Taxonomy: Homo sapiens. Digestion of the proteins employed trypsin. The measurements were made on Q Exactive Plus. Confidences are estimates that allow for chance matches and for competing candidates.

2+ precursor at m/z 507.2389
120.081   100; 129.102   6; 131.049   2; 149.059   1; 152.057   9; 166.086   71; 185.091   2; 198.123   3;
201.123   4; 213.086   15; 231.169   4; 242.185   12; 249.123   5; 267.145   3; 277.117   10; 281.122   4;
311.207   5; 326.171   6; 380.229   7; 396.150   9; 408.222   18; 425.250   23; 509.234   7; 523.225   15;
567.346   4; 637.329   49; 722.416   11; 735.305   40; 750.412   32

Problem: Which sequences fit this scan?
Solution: KLS[Phospho]NPDIF
Conf.: confident

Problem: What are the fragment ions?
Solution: 120.081 F immonium | 166.086 y1 | 637.329 b6-H3PO4 | 735.305 b6 | 750.412 b7-H3PO4 | 425.250 b4-H3PO4 | 523.225 b4 | 213.086 internal PD | 242.185 b2 | 326.171 internal PDI | 311.207 b3-H3PO4 | 185.091 internal PD-CO

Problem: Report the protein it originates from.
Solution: Microtubule-associated serine/threonine-protein kinase 2 (MAST2, Q6P0Q8), residues 72 to 79.

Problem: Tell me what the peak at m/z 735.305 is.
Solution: m/z 735.305 is labelled b6, which refers to the first 6 residues (KLSNPD), charge 1+.

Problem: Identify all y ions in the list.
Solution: y1.